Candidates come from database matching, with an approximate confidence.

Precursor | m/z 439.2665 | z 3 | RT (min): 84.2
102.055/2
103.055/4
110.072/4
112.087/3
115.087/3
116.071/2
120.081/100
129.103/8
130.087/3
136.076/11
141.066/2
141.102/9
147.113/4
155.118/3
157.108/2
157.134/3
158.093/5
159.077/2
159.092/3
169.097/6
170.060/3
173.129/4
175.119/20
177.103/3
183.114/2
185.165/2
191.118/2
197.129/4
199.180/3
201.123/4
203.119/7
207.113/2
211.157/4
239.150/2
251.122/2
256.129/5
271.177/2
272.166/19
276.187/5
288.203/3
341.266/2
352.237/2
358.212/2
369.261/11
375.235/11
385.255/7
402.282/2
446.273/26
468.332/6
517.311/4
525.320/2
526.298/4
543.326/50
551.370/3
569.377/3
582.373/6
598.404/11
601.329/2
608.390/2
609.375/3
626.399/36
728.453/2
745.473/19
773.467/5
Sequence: RVLVTGFPASLR (near certain, 99%)
Chemical formula: C60H102N18O15
Monoisotopic mass: 1314.7772 Da
Precursor mass error: +0.4 ppm
Bond coverage: 9 of 11
Protein: Interferon-induced 35 kDa protein (IFI35, P80217)
Protein positions: 134-145
Precursor neutral mass: 1314.778 Da
Order taken from the database: R1-L3
Peak annotations: 175.119 y1, 288.203 y2, 375.235 y3, 446.273 y4, 543.326 y5, 272.166 y5^2, 369.261 b3, 468.332 b4, 569.377 b5, 626.399 b6, 773.467 b7, 157.108 y1-18, 158.093 y1-17, 271.177 y2-17, 358.212 y3-17, 525.320 y5-18, 526.298 y5-17, 239.150 b2-17, 352.237 b3-17, 551.370 b5-18, 276.187 b5-18^2, 608.390 b6-18, 609.375 b6-17, 341.266 a3, 598.404 a6, 745.473 a7, 141.066 int TG-18, 141.102 int PA-28, 159.077 int TG, 169.097 int PA, 173.129 int VT-28, 183.114 int VT-18, 201.123 int VT, 256.129 int PAS, 112.087 R-17 immonium, 120.081 F immonium

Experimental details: The sample was prepared from Homo sapiens. The sample: material: peripheral blood mononuclear cells; treatment: inflammatory stimulation plus dexamethasone; extract: nuclear proteins; method: Q Exactive LC-MS/MS. Proteins were subjected to digestion with trypsin. Acquired with HCD fragmentation.